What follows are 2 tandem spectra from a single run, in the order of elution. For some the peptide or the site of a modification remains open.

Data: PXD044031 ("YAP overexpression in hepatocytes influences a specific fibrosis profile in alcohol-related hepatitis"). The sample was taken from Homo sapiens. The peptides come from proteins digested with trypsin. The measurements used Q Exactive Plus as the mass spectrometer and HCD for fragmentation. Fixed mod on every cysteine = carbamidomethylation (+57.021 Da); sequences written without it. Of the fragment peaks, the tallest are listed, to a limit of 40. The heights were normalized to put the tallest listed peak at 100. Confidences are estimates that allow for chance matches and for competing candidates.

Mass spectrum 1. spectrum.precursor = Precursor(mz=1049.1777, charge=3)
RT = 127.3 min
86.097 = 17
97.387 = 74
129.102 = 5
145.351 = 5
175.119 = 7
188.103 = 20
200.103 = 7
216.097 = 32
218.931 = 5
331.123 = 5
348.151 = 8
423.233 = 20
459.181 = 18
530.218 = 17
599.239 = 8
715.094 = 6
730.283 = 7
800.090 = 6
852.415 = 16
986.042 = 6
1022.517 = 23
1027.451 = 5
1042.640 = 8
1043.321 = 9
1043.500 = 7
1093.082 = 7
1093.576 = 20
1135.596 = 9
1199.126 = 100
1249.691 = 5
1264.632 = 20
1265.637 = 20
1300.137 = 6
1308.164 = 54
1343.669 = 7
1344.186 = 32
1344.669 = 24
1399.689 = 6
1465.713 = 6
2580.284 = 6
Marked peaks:
ion	m/z
y1 +R	175.119
y3 +FT	423.233
y7	852.415
y9 +GI	1022.517
y10 +L	1135.596
y20²⁺	1093.082
y22²⁺ +PD	1199.126
y23²⁺ +M	1264.632
y24²⁺ +S	1308.164
y25²⁺ +A	1343.669
b2 +NT	216.097
b3 +D	331.123
b4 +Q	459.181
b5 +A	530.218
b6-H2O	599.239
b7-H2O	730.283
a2	188.103
int. QA	200.103
imm. L/I	86.097
y20²⁺ iso1	1093.576
Putative peptide: NTDQASMPDNTAAQKVSHLLGINVTDFTR picked at isotope +1
Confidence: 90%
Alternative assignments: -

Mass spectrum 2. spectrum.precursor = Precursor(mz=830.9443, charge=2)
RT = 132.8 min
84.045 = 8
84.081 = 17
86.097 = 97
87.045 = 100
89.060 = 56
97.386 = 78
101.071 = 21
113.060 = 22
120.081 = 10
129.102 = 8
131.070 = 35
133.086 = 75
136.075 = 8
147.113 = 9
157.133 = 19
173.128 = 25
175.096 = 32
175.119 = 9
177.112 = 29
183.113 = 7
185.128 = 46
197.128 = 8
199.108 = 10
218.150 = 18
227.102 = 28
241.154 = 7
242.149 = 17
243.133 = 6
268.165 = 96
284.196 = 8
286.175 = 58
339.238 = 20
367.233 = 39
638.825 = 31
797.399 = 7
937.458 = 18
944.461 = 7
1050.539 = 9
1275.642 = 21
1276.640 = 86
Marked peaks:
ion	m/z
y1 +K	147.113
y2 +A	218.150
y8	937.458
y9 +L	1050.539
y11 +PE	1276.640
y11²⁺	638.825
b2 +AL	185.128
b3 +T	286.175
y1-H2O	129.102
b3-H2O	268.165
b4-H2O	367.233
a2	157.133
int. VP	197.128
int. PE-CO	199.108
int. PE	227.102
int. EL	243.133
imm. E-H2O	84.045
imm. K-NH3	84.081
imm. L/I	86.097
imm. Q	101.071
imm. F	120.081
Putative peptide: ALTVPELTQ(+0.98)QVFDAK
Confidence: 50%
Alternative assignments: ALTVPELTQQ(+0.98)VFDAK 45%